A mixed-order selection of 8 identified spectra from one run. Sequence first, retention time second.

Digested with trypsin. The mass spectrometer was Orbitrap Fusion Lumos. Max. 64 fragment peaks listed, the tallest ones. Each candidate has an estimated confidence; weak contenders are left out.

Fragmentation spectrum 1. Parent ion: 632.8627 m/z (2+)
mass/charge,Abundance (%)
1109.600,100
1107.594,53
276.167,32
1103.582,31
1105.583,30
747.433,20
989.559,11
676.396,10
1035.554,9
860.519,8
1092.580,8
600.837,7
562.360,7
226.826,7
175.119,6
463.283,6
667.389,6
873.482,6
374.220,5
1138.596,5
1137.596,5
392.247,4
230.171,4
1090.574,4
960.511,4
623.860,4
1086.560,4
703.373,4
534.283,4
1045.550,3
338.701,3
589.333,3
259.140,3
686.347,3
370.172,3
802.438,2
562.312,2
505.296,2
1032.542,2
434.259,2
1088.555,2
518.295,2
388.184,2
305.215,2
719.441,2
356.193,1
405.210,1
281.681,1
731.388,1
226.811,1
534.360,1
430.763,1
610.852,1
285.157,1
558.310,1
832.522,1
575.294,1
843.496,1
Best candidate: (tmtpro)-SAVNAIETR (prob. 0.99)
Identified fragments: 175.119 is y(1), 259.140 is y(2)-NH3, 276.167 is y(2), 285.157 is int. AVN, 305.215 is tag ion, 356.193 is int. AVNA, 388.184 is y(3)-NH3, 392.247 is b(1), 405.210 is y(3), 463.283 is b(2), 518.295 is y(4), 534.360 is a(3), 589.333 is y(5), 623.860 is precursor-H2O++, 676.396 is b(4), 686.347 is y(6)-NH3, 703.373 is y(6), 719.441 is a(5), 747.433 is b(5), 802.438 is y(7), 832.522 is a(6), 843.496 is b(6)-NH3, 860.519 is b(6), 873.482 is y(8), 989.559 is b(7)
RT: 43.4 min

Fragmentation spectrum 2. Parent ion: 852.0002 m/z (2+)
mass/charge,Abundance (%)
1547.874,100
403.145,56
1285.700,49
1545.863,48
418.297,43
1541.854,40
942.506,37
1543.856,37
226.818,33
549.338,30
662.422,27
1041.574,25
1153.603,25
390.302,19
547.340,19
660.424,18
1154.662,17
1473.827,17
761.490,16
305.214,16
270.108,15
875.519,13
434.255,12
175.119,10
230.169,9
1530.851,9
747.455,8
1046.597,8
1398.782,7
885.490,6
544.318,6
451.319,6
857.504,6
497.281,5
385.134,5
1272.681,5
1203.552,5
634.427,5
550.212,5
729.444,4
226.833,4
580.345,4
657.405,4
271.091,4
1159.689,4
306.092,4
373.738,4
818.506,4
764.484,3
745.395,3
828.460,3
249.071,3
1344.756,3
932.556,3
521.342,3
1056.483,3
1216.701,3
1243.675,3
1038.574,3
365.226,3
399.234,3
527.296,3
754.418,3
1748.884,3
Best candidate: (tmtpro)-IMLVGGGNIGAGLAR (prob. 0.99)
Identified fragments: 175.119 is y(1), 305.214 is tag ion, 390.302 is a(1), 399.234 is y(4)-NH3, 418.297 is b(1), 521.342 is a(2), 527.296 is y(6)-NH3, 544.318 is y(6), 549.338 is b(2), 634.427 is a(3), 657.405 is y(7), 662.422 is b(3), 754.418 is y(8)-NH3, 761.490 is b(4), 818.506 is b(5), 828.460 is y(9), 885.490 is y(10), 932.556 is b(7), 942.506 is y(11), 1041.574 is y(12), 1046.597 is b(8), 1154.662 is y(13), 1159.689 is b(9), 1216.701 is b(10), 1285.700 is y(14), 1344.756 is b(12)
RT: 80.2 min

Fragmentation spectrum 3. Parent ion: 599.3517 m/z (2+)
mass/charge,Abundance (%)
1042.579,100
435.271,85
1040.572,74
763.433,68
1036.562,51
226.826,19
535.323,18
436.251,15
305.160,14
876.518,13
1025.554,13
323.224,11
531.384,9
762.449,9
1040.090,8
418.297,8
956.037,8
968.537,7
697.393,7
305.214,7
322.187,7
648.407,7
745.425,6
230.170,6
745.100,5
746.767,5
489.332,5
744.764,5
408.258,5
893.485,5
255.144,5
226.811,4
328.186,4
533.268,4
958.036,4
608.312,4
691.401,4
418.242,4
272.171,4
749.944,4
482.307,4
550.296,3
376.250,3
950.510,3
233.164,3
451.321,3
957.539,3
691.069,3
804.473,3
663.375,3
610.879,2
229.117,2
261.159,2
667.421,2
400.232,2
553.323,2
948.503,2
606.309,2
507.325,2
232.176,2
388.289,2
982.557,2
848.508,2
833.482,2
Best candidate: (tmtpro)-MVLDIFR (prob. 0.90) or (tmtpro)-MVLDLFR (prob. 0.05)
Identified fragments, taking the likeliest candidate: 305.160 is y(2)-NH3, 305.214 is tag ion, 322.187 is y(2), 328.186 is int. VLD, 408.258 is a(1), 418.242 is y(3)-NH3, 435.271 is y(3), 436.251 is b(1), 507.325 is a(2), 533.268 is y(4)-NH3, 535.323 is b(2), 550.296 is y(4), 648.407 is b(3), 663.375 is y(5), 745.425 is b(4)-H2O, 762.449 is y(6), 763.433 is b(4), 876.518 is b(5)
RT: 87.0 min

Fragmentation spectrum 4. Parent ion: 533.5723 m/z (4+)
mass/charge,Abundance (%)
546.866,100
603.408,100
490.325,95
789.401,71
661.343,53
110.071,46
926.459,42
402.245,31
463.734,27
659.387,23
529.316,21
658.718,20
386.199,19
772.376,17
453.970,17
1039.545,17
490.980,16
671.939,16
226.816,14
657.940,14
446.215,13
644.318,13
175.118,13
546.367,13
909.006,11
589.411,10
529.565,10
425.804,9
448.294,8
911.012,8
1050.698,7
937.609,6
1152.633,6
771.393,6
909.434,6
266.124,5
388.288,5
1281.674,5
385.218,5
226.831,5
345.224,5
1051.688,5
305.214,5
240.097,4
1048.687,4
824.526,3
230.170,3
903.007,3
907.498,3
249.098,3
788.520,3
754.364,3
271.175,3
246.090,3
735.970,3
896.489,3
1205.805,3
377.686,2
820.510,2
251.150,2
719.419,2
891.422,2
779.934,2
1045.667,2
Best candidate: (tmtpro)-LK(tmtpro)EIIHQQMGGLR (prob. 0.99)
Identified fragments: 110.071 is imm. H, 175.118 is y(1), 246.090 is int. MGG, 251.150 is int. IH, 266.124 is int. HQ, 271.175 is y(2)-NH3, 305.214 is tag ion, 345.224 is y(3), 385.218 is y(4)-NH3, 402.245 is y(4), 425.804 is b(2)++, 448.294 is b(6)+++, 463.734 is y(8)++, 490.325 is b(3)++, 490.980 is b(7)+++, 529.316 is precursor-NH3++++, 529.565 is precursor-NH3++++ isotope, 546.866 is b(4)++, 603.408 is b(5)++, 644.318 is y(6)-NH3, 661.343 is y(6), 671.939 is b(6)++, 735.970 is b(7)++, 772.376 is y(7)-NH3, 788.520 is int. K(tmtpro)EII, 789.401 is y(7), 909.434 is y(8)-NH3, 926.459 is y(8), 1039.545 is y(9), 1152.633 is y(10), 1205.805 is b(5), 1281.674 is y(11)
RT: 68.6 min

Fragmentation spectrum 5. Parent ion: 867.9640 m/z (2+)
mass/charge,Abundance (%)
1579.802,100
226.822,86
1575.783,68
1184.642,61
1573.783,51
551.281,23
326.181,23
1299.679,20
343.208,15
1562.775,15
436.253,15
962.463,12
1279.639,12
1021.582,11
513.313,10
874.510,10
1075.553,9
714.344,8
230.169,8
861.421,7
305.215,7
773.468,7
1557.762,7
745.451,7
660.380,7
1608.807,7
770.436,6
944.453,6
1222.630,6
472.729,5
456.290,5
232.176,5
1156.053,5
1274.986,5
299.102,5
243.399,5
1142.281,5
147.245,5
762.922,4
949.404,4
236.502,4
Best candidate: (tmtpro)-MDYFTLFGLPAR (prob. 0.99)
Identified fragments: 305.215 is tag ion, 326.181 is y(3)-NH3, 343.208 is y(3), 436.253 is b(1), 456.290 is y(4), 513.313 is y(5), 551.281 is b(2), 660.380 is y(6), 714.344 is b(3), 773.468 is y(7), 861.421 is b(4), 874.510 is y(8), 944.453 is b(5)-H2O, 962.463 is b(5), 1021.582 is y(9), 1075.553 is b(6), 1184.642 is y(10), 1222.630 is b(7), 1279.639 is b(8), 1299.679 is y(11)
RT: 91.6 min

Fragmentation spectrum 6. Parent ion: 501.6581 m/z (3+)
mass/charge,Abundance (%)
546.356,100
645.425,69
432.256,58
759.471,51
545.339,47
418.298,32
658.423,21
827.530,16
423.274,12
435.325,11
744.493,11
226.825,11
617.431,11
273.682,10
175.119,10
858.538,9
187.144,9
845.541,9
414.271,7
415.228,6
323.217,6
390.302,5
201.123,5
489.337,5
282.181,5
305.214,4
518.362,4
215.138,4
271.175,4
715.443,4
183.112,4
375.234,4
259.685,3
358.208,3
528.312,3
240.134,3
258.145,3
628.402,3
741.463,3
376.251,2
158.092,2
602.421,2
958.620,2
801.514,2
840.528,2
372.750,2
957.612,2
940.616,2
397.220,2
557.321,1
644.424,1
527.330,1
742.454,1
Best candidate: (tmtpro)-LQVVTLLGSLR (prob. 0.99)
Identified fragments: 158.092 is y(1)-NH3, 175.119 is y(1), 183.112 is int. VT-H2O, 187.144 is int. TL-CO, 201.123 is int. VT, 215.138 is int. TL, 240.134 is int. LGS-H2O, 258.145 is int. LGS, 271.175 is y(2)-NH3, 305.214 is tag ion, 358.208 is y(3)-NH3, 375.234 is y(3), 390.302 is a(1), 415.228 is y(4)-NH3, 418.298 is b(1), 432.256 is y(4), 518.362 is a(2), 527.330 is y(5)-H2O, 528.312 is y(5)-NH3, 545.339 is y(5), 546.356 is b(2), 617.431 is a(3), 628.402 is b(3)-NH3, 645.425 is b(3), 658.423 is y(6), 741.463 is y(7)-H2O, 744.493 is b(4), 759.471 is y(7), 827.530 is b(5)-H2O, 840.528 is y(8)-H2O, 845.541 is b(5), 858.538 is y(8), 940.616 is b(6)-H2O, 957.612 is y(9), 958.620 is b(6)
RT: 90.3 min

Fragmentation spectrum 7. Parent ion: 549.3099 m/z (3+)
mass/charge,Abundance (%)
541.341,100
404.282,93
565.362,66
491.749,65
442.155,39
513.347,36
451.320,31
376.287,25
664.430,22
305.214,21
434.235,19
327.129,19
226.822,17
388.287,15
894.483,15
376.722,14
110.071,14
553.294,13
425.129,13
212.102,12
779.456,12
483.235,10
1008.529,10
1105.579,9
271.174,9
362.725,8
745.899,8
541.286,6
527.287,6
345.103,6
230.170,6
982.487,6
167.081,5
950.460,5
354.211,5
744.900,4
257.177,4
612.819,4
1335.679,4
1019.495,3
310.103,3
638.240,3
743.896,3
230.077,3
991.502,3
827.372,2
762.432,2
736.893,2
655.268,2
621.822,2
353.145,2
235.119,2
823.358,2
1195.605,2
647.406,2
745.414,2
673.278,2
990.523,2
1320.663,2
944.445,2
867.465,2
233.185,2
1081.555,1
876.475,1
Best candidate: (tmtpro)-VHPNDDVNK(tmtpro) (prob. 0.99)
Identified fragments: 110.071 is imm. H, 212.102 is int. PN, 230.077 is int. ND, 235.119 is int. HP, 271.174 is b(2)++, 305.214 is tag ion, 327.129 is int. PND, 345.103 is int. NDD, 376.287 is a(1), 376.722 is b(4)++, 404.282 is b(1), 434.235 is b(5)++, 442.155 is int. PNDD, 451.320 is y(1), 483.235 is b(6)-NH3++, 491.749 is b(6)++, 513.347 is a(2), 541.286 is b(7)++, 541.341 is b(2), 553.294 is y(7)++, 565.362 is y(2), 612.819 is y(8)-H2O++, 621.822 is y(8)++, 647.406 is y(3)-NH3, 655.268 is int. PNDDVN, 664.430 is y(3), 762.432 is y(4)-NH3, 779.456 is y(4), 867.465 is b(5), 876.475 is y(5)-H2O, 894.483 is y(5), 982.487 is b(6), 990.523 is y(6)-H2O, 991.502 is y(6)-NH3, 1008.529 is y(6), 1081.555 is b(7), 1105.579 is y(7), 1195.605 is b(8)
RT: 37.3 min

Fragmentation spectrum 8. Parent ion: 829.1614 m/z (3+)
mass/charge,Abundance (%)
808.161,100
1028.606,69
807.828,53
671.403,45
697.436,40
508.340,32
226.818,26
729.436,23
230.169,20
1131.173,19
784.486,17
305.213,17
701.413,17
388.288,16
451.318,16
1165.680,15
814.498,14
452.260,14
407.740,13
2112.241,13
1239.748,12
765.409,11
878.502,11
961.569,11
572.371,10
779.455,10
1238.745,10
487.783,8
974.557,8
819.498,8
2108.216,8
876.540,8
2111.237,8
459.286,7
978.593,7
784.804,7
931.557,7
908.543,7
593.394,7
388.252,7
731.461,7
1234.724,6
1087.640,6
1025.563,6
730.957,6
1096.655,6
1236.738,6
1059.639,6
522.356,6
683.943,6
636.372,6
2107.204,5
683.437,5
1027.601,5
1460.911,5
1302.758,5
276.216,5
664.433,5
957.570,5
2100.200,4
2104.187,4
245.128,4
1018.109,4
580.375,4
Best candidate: (tmtpro)-M(ox)ALELFK(tmtpro)PFIYGK(tmtpro) (prob. 0.99)
Identified fragments: 305.213 is tag ion, 451.318 is y(1), 459.286 is b(2)-CH4SO, 508.340 is y(2), 572.371 is b(3)-CH4SO, 636.372 is b(3), 671.403 is y(3), 701.413 is b(4)-CH4SO, 729.436 is b(7)++, 730.957 is y(7)++, 731.461 is y(7)++ isotope, 765.409 is b(4), 784.486 is y(4), 807.828 is precursor-CH4SO+++, 808.161 is precursor-CH4SO+++ isotope, 814.498 is b(5)-CH4SO, 878.502 is b(5), 931.557 is y(5), 961.569 is b(6)-CH4SO, 1025.563 is b(6), 1028.606 is y(6), 1460.911 is y(7)
Looks chimeric with: (tmtpro)-NQLTAAALFPLYVNAAAK(tmtpro) (3+), giving 522.356 is y(2), 593.394 is y(3), 664.433 is y(4), 974.557 is b(7), 1087.640 is b(8)
RT: 89.0 min